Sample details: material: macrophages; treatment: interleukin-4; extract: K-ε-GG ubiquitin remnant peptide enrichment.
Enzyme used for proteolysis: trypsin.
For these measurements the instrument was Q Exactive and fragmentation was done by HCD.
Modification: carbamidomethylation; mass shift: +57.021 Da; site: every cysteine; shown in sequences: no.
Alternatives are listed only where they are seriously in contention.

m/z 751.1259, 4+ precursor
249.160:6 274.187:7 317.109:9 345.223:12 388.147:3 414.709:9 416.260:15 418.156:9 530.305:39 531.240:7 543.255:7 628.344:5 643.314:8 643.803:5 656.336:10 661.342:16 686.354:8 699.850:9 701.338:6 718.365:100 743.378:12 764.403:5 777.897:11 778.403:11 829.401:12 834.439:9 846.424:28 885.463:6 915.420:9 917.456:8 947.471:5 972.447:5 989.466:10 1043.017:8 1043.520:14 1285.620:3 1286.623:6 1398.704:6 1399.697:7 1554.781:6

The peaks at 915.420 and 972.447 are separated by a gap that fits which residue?
Peak-to-peak difference 57.027; matches glycine (G), residue mass 57.021.

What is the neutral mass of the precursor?
Multiplying (m/z − 1.00728) by 4 gives a neutral mass of 3000.474 Da.

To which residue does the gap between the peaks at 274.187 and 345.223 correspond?
Here the gap is 71.036, a match for alanine (A) with its residue mass of 71.037.

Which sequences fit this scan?
YLEHLSGDGK[GG]AIGVLTSGGDAQGMNAAVR
Assignment confidence: 99%
Other contenders: n/a

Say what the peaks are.
718.365 = y7, 530.305 = y5, 846.424 = y8, 661.342 = y6, 416.260 = y4, 1043.520 = b20++ isotope, 743.378 = b6, 345.223 = y3, 829.401 = y8-NH3, 778.403 = b14++ isotope, 777.897 = b14++, 656.336 = b5, 915.420 = b8, 317.109 = int(SGDG), 699.850 = b12++, 834.439 = b15++, 1043.017 = b20++, 643.314 = b11++, 917.456 = y9, 543.255 = b4, 1399.697 = b12 isotope, 274.187 = y2, 701.338 = y7-NH3, 885.463 = y19-H2O++, 1398.704 = b12, 1554.781 = b14, 249.160 = a2, 628.344 = a5, 972.447 = b9, 1285.620 = b11

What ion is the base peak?
mz=718.365; ion=y7; description=the last 7 residues (GMNAAVR), charge 1+